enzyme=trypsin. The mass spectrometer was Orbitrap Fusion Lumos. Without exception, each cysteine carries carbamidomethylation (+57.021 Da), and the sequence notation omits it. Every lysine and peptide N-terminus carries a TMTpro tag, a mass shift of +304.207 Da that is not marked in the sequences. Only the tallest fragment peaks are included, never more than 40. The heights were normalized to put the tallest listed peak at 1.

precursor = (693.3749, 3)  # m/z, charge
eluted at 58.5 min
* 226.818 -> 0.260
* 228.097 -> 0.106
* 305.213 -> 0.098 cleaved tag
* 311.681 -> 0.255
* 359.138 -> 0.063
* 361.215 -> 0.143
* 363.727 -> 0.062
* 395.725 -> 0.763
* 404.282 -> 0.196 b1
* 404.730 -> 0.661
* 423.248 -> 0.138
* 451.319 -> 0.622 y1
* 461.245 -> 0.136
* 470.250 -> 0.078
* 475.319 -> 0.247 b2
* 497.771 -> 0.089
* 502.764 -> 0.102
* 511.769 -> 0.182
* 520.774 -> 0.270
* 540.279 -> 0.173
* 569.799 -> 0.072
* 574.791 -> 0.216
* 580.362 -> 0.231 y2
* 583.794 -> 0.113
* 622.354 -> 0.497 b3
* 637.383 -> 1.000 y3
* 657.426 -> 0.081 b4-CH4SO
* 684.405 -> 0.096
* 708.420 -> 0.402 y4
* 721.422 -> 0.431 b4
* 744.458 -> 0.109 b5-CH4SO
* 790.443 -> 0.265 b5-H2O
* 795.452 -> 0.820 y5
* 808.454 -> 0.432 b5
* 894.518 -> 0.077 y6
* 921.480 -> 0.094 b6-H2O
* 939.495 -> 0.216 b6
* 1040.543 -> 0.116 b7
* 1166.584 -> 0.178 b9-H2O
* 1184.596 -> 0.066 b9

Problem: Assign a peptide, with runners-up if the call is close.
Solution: VAM(+15.99)VSMTGSVSAGEK
Probability: 99%

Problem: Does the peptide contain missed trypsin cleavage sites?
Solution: Missed cleavages: none.

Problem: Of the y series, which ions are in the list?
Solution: y1, y2, y3, y4, y5 and y6.